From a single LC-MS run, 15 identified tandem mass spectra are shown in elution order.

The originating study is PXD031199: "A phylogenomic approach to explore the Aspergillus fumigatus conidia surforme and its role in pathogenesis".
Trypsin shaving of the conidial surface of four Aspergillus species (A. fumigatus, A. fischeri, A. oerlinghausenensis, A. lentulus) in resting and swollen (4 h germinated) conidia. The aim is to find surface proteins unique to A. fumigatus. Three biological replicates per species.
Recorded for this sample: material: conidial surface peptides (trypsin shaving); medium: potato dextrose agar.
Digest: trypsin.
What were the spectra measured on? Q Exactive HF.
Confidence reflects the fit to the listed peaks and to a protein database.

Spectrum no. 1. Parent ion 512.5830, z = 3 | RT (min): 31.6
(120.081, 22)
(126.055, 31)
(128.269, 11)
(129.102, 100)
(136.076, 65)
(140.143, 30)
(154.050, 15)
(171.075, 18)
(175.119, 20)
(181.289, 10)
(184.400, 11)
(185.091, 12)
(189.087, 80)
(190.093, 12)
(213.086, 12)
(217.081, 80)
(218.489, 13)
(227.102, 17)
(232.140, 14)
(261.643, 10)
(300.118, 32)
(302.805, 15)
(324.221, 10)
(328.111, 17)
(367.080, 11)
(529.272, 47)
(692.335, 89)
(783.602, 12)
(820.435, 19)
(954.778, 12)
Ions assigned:
175.119 y(1)
232.140 y(2)
692.335 y(6)
820.435 y(7)
217.081 b(2)
300.118 b(3)-H2O
189.087 a(2)
185.091 internal PS
120.081 immonium F
Proposed peptide: SETPSDVKPSFEGR
Confidence in the match: 90%
Matched intensity: 43%; Neutral mass: 1534.727 Da

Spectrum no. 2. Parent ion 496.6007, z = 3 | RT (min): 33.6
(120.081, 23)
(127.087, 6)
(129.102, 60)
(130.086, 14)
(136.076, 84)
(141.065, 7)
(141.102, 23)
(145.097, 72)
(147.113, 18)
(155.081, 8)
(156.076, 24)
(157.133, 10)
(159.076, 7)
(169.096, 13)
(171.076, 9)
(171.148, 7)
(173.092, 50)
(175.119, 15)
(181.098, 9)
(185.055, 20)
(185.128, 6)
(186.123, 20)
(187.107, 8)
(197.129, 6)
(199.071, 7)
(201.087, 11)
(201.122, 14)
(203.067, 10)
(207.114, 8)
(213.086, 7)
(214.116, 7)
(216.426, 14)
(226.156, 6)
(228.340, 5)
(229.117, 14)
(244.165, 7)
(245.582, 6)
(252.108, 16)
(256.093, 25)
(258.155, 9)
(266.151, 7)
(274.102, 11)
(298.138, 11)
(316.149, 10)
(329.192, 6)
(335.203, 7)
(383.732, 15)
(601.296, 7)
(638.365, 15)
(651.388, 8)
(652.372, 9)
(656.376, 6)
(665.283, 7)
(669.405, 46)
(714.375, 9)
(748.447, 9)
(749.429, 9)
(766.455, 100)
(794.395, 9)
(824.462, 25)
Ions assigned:
147.113 y(1)
244.165 y(2)
669.405 y(6)
335.203 y(6) 2+
766.455 y(7)
383.732 y(7) 2+
173.092 b(2)
129.102 y(1)-H2O
130.086 y(1)-NH3
226.156 y(2)-H2O
651.388 y(6)-H2O
652.372 y(6)-NH3
748.447 y(7)-H2O
749.429 y(7)-NH3
155.081 b(2)-H2O
145.097 a(2)
141.065 internal SA-H2O
141.102 internal AP-CO
157.133 internal AL-CO
159.076 internal SA
169.096 internal AP
185.055 internal DS-H2O
185.128 internal AL
201.122 internal LD-CO
203.067 internal DS
229.117 internal LD
256.093 internal DSA-H2O
258.155 internal TR
274.102 internal DSA
298.138 internal LDS-H2O
316.149 internal LDS
329.192 internal TRA
136.076 immonium Y
Proposed peptide: TALDSAYPPTRAPK
Confidence in the match: 90%
Matched intensity: 71%; Neutral mass: 1486.780 Da

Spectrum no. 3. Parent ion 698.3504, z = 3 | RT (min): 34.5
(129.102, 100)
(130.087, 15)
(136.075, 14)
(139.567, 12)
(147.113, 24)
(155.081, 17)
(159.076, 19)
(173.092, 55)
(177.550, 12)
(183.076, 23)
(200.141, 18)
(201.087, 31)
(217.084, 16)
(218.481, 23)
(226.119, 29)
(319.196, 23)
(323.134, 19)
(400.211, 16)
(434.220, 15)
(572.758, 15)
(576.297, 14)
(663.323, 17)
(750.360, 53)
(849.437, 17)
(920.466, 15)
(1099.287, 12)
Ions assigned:
147.113 y(1)
319.196 y(3)
434.220 y(4)
576.297 y(6)
663.323 y(7)
750.360 y(8)
849.437 y(9)
920.466 y(10)
201.087 b(2)
129.102 y(1)-H2O
130.087 y(1)-NH3
200.141 y(2)-H2O
183.076 b(2)-H2O
173.092 a(2)
159.076 internal AS
Proposed peptide: EAASAAKEKASEAVSSAADTAK
Confidence in the match: 90%
Matched intensity: 70%; Neutral mass: 2092.029 Da

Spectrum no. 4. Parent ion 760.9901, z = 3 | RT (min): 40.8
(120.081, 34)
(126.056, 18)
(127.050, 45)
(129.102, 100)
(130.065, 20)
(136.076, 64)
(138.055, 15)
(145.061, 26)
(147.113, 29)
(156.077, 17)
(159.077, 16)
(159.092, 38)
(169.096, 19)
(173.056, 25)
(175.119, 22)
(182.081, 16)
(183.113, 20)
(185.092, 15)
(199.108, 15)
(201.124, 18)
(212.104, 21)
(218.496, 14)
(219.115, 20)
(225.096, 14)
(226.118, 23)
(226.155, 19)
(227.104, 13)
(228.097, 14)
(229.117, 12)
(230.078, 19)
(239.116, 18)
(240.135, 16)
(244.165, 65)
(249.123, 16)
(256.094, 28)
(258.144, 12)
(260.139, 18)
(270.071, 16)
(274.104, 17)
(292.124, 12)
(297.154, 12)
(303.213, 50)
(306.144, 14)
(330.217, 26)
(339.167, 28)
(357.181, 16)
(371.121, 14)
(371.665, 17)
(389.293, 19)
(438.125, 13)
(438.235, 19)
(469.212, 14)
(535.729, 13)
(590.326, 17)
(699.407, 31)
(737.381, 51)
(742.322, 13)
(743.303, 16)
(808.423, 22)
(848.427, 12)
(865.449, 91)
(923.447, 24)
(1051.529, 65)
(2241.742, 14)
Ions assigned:
147.113 y(1)
303.213 y(2)
590.326 y(5)
737.381 y(6)
808.423 y(7)
865.449 y(8)
1051.529 y(9)
173.056 b(2)
129.102 y(1)-H2O
848.427 y(8)-NH3
270.071 b(3)-NH3
145.061 a(2)
120.081 immonium F
159.092 immonium W
Proposed peptide: GDNGEM[Oxidation]QDETHWGAFTADRK
Confidence in the match: 90%
Matched intensity: 37%; Neutral mass: 2279.948 Da

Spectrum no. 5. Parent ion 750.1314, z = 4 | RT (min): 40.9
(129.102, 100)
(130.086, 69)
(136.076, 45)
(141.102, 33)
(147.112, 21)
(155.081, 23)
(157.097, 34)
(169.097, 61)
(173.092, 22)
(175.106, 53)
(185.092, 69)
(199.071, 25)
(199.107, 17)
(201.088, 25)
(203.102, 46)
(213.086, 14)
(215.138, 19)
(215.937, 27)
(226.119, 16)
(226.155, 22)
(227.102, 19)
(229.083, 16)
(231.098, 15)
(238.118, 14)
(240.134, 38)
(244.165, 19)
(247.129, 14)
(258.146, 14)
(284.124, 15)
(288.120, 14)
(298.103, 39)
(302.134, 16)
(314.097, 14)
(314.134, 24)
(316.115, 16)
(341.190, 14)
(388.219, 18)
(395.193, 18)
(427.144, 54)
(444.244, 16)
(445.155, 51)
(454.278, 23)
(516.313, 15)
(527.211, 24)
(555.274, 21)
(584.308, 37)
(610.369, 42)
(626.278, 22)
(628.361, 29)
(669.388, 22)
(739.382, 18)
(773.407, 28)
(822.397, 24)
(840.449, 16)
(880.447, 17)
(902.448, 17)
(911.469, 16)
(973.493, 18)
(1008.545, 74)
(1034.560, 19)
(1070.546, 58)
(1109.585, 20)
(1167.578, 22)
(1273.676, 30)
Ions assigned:
147.112 y(1)
388.219 y(4)
516.313 y(5)
773.407 y(8)
902.448 y(9)
973.493 y(10)
1070.546 y(11)
584.308 y(12) 2+
229.083 b(2)
316.115 b(3)
445.155 b(4)
880.447 b(16) 2+
129.102 y(1)-H2O
130.086 y(1)-NH3
157.097 y(3)-H2O 2+
298.103 b(3)-H2O
427.144 b(4)-H2O
201.088 a(2)
288.120 a(3)
240.134 internal PAA
395.193 internal PPAE
Proposed peptide: [Acetyl]-ADSELPVRPKPEETPAAPPAEGAEKGPSK
Confidence in the match: 90%
Matched intensity: 39%; Source protein: Aspartate--tRNA ligase, cytoplasmic (AFUA_2G02590, Q4WI99); Neutral mass: 2996.496 Da

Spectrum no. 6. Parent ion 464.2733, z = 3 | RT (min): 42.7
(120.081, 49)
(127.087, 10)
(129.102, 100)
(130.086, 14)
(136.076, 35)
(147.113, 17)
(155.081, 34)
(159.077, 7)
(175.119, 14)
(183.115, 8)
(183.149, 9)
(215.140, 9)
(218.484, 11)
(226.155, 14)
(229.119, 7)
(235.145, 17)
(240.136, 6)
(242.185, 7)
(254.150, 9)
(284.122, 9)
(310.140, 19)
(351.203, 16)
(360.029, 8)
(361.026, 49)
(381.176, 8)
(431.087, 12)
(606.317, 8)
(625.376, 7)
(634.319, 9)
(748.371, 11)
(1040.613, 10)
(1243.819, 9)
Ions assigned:
147.113 y(1)
1040.613 y(9)
155.081 b(2)
254.150 b(3)
351.203 b(4)
634.319 b(7)
129.102 y(1)-H2O
130.086 y(1)-NH3
127.087 a(2)
226.155 a(3)
284.122 internal PDA
310.140 internal PPD
381.176 internal PPDA
Proposed peptide: PGVPPDALQQLKK
Confidence in the match: 90%
Matched intensity: 49%; Neutral mass: 1389.798 Da

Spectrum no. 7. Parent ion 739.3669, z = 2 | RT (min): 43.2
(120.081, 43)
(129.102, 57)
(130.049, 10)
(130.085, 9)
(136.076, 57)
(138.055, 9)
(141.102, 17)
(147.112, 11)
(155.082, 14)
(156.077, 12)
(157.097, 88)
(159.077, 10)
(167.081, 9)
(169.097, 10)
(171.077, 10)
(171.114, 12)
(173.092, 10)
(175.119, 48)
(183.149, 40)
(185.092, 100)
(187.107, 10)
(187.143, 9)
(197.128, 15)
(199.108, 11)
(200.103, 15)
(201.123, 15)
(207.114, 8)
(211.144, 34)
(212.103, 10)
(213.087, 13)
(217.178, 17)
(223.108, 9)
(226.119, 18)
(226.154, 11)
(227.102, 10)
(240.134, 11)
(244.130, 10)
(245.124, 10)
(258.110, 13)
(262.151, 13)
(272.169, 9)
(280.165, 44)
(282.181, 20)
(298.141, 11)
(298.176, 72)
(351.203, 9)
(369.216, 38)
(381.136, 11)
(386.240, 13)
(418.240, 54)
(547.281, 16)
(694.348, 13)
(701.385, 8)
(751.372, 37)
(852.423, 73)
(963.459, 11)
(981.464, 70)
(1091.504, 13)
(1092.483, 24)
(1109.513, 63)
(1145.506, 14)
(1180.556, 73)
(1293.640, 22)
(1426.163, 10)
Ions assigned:
175.119 y(1)
262.151 y(2)
418.240 y(4)
547.281 y(5)
694.348 y(6)
751.372 y(7)
852.423 y(8)
981.464 y(9)
1109.513 y(10)
1180.556 y(11)
1293.640 y(12)
185.092 b(2)
298.176 b(3)
369.216 b(4)
245.124 y(2)-NH3
963.459 y(9)-H2O
1091.504 y(10)-H2O
167.081 b(2)-H2O
280.165 b(3)-H2O
351.203 b(4)-H2O
157.097 a(2)
159.077 internal TG
169.097 internal VS-H2O
183.149 internal PL-CO
187.107 internal VS
200.103 internal AQ
211.144 internal PL
226.119 internal GVS-H2O
244.130 internal GVS
258.110 internal QE
282.181 internal PLA
120.081 immonium F
Proposed peptide: SPLAQETGFEGVSR
Confidence in the match: 99%
Matched intensity: 70%; Neutral mass: 1476.719 Da

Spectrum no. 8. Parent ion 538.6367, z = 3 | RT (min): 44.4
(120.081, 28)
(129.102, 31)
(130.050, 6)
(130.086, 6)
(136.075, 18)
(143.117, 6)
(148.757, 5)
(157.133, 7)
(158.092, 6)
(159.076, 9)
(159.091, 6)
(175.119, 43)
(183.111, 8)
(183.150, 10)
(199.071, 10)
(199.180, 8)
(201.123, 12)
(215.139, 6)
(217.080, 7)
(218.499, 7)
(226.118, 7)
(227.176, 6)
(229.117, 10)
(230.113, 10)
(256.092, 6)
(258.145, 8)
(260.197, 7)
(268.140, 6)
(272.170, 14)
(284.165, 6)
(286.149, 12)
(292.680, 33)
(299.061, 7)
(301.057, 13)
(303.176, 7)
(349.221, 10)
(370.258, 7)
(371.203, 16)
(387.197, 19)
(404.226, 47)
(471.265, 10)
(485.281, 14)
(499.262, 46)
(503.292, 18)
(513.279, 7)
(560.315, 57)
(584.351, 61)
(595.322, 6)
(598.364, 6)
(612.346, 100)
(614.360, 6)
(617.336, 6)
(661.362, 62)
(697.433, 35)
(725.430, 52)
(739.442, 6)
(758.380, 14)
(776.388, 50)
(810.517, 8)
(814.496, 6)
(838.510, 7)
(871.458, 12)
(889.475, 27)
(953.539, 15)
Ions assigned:
175.119 y(1)
303.176 y(2)
404.226 y(3)
776.388 y(6)
889.475 y(7)
159.076 b(2)
612.346 b(7)
725.430 b(8)
838.510 b(9)
158.092 y(1)-NH3
286.149 y(2)-NH3
387.197 y(3)-NH3
758.380 y(6)-H2O
871.458 y(7)-H2O
258.145 internal GTV
Proposed peptide: TGGTVVPILSERTQR
Confidence in the match: 95%
Matched intensity: 37%; Neutral mass: 1612.888 Da

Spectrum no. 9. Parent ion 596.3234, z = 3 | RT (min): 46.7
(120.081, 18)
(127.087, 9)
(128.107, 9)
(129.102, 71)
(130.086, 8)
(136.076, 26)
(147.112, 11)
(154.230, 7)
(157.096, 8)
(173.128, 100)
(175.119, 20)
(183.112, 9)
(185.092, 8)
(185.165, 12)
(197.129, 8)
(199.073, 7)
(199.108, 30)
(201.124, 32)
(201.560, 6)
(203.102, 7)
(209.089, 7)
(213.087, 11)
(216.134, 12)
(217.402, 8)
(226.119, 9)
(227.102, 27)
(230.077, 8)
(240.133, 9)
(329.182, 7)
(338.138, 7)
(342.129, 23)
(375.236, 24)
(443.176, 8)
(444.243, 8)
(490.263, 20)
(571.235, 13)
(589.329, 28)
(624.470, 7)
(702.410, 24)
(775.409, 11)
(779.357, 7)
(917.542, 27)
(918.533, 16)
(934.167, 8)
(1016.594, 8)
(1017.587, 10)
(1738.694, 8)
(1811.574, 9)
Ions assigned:
175.119 y(1)
375.236 y(3)
490.263 y(4)
589.329 y(5)
702.410 y(6)
917.542 y(8)
1016.594 y(9)
201.124 b(2)
183.112 b(2)-H2O
173.128 a(2)
329.182 internal TQV
342.129 internal PED
443.176 internal PEDT
571.235 internal PEDTQ
Proposed peptide: TVPEDTQVSKLVDVTR
Confidence in the match: 99%
Matched intensity: 45%; Neutral mass: 1785.948 Da

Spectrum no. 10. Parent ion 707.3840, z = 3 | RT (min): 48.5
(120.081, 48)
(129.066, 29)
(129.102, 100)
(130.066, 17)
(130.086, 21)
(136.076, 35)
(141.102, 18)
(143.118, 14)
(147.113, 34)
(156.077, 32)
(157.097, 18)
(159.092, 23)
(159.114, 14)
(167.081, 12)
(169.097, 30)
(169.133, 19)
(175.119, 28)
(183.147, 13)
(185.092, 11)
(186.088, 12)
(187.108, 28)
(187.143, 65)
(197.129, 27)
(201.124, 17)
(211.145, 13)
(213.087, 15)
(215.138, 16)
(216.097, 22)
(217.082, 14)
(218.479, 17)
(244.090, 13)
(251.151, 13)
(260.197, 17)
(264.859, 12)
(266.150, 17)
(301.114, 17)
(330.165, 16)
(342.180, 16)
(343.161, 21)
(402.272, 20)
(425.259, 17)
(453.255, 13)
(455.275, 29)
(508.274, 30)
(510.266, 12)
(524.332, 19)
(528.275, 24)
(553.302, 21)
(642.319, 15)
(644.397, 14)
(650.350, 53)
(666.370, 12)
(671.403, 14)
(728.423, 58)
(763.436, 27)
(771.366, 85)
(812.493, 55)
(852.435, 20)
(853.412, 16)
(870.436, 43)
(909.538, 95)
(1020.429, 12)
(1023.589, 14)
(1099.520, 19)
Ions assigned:
147.113 y(1)
260.197 y(2)
402.272 y(4)
644.397 y(6)
812.493 y(8)
909.538 y(9)
455.275 y(9) 2+
1023.589 y(10)
301.114 b(3)
528.275 b(5)
642.319 b(6)
771.366 b(7)
870.436 b(8)
129.102 y(1)-H2O
130.086 y(1)-NH3
510.266 b(5)-H2O
852.435 b(8)-H2O
853.412 b(8)-NH3
266.150 internal PPA
342.180 internal VGAN
343.161 internal VNE
508.274 internal PPALE
553.302 internal PALEAA
Proposed peptide: DGQKVNEVVGANPPALEAAIK
Confidence in the match: 99%
Matched intensity: 45%; Source protein: Thioredoxin (AFUA_5G11320, Q4WV97); Neutral mass: 2119.130 Da

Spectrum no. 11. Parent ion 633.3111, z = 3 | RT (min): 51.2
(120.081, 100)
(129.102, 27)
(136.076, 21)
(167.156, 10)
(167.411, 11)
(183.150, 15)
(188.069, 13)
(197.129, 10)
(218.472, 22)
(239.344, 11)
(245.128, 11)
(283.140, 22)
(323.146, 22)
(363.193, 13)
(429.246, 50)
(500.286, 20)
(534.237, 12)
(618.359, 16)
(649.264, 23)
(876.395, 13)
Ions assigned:
429.246 y(4)
500.286 y(5)
323.146 b(4)
534.237 b(6)
649.264 b(7)
876.395 b(9)
129.102 y(1)-H2O
283.140 internal PGQ
120.081 immonium F
Proposed peptide: HGAGPNDVQFFLDAPGQK
Confidence in the match: 90%
Matched intensity: 65%; Source protein: RNA interference and gene silencing protein (Qde2), putative (AFUA_8G05280, Q4WC92); Neutral mass: 1896.911 Da

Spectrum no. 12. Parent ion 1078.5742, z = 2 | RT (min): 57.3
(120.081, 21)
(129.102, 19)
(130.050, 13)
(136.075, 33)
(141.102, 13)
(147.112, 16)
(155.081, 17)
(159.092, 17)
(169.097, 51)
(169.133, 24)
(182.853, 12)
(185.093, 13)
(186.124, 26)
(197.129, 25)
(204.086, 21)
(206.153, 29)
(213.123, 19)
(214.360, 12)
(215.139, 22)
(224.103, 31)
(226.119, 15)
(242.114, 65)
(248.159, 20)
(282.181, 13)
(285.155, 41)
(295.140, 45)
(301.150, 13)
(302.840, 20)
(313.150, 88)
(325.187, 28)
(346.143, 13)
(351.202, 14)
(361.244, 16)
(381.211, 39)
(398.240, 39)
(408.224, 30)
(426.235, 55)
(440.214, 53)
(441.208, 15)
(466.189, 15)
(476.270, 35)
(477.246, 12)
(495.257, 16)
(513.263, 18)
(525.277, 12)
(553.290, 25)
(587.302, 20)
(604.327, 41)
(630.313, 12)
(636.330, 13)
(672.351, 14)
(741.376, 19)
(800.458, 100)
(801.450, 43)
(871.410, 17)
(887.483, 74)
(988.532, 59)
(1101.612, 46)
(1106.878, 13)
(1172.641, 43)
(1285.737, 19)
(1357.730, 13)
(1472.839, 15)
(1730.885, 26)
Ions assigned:
147.112 y(1)
248.159 y(2)
361.244 y(3)
476.270 y(4)
604.327 y(5)
800.458 y(7)
887.483 y(8)
988.532 y(9)
1101.612 y(10)
1172.641 y(11)
1285.737 y(12)
1730.885 y(17)
242.114 b(3)
313.150 b(4)
426.235 b(5)
513.263 b(6)
871.410 b(10)
129.102 y(1)-H2O
587.302 y(5)-NH3
224.103 b(3)-H2O
295.140 b(4)-H2O
408.224 b(5)-H2O
495.257 b(6)-H2O
285.155 a(4)
398.240 a(5)
141.102 internal PA-CO
155.081 internal GP
169.097 internal PA
169.133 internal PV-CO
185.093 internal SP
197.129 internal PV
215.139 internal LT
226.119 internal GPA
282.181 internal PAL
325.187 internal PVQ
440.214 internal PVQD
Proposed peptide: SGPALSTADALALTSPVQDLTK
Confidence in the match: 99%
Matched intensity: 70%; Neutral mass: 2155.134 Da

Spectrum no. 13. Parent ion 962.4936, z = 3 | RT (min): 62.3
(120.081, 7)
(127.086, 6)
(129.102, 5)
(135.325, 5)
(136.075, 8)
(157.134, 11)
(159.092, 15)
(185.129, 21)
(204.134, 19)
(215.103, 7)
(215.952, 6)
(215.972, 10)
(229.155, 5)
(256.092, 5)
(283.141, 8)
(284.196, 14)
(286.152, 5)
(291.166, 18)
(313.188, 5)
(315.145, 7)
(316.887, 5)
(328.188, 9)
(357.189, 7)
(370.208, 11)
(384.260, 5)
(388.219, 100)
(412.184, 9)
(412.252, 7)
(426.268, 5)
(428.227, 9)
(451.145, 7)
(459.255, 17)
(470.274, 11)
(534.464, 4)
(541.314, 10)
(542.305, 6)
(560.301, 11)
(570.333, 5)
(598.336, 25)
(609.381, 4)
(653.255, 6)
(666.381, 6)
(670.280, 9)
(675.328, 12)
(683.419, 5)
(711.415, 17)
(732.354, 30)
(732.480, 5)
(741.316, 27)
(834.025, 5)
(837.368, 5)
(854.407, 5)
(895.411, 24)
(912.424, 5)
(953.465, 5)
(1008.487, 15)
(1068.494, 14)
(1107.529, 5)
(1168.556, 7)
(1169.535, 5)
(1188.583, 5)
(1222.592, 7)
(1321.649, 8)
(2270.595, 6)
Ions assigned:
204.134 y(2)
291.166 y(3)
388.219 y(4)
459.255 y(5)
560.301 y(6)
675.328 y(7)
732.354 y(8)
895.411 y(9)
1008.487 y(10)
1222.592 y(12)
1321.649 y(13)
185.129 b(2)
284.196 b(3)
470.274 b(4)
541.314 b(5)
598.336 b(6)
711.415 b(7)
129.102 y(1)-H2O
370.208 y(4)-H2O
157.134 a(2)
683.419 a(7)
215.103 internal VD
283.141 internal PGQ
286.152 internal VW
315.145 internal WAG
328.188 internal LVD
357.189 internal VWA
412.184 internal PGQE
428.227 internal WAGL
136.075 immonium Y
159.092 immonium W
Proposed peptide: AIVWAGLPGQESGNALVDVIYGDTAPSGK
Confidence in the match: 99%
Matched intensity: 69%; Neutral mass: 2884.459 Da

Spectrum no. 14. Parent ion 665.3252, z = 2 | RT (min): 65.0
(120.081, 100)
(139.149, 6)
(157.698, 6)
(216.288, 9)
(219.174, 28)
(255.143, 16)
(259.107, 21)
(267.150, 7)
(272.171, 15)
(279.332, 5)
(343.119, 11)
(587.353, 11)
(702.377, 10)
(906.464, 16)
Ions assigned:
272.171 y(2)
587.353 y(5)
702.377 y(6)
906.464 y(8)
255.143 y(2)-NH3
259.107 b(2)-H2O
120.081 immonium F
Proposed peptide: [Acetyl]-SFFGFDTTLPR
Confidence in the match: 90%
Matched intensity: 72%; Neutral mass: 1328.636 Da

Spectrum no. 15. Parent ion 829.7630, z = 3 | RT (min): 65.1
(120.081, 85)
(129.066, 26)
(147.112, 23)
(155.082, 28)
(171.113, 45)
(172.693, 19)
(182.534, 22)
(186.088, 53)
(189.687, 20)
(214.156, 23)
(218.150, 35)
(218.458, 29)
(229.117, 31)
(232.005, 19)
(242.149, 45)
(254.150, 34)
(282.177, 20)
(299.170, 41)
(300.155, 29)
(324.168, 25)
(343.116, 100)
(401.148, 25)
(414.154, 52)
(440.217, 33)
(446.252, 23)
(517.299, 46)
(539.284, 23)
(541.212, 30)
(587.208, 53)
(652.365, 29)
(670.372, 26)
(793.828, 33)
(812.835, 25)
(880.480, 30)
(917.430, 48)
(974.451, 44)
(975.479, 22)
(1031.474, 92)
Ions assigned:
147.112 y(1)
218.150 y(2)
446.252 y(4)
517.299 y(5)
917.430 y(9)
974.451 y(10)
1031.474 y(11)
171.113 b(2)
242.149 b(3)
670.372 b(7)
652.365 b(7)-H2O
880.480 b(9)-H2O
214.156 a(3)
129.066 internal GA
155.082 internal GP
186.088 internal GQ
229.117 internal EV
299.170 internal LGQ
300.155 internal AEV
401.148 internal PGMD
587.208 internal PGMDAD
120.081 immonium F
Proposed peptide: LGAEVTVVEFLGQIGGPGMDADIAK
Confidence in the match: 90%
Matched intensity: 63%; Neutral mass: 2486.267 Da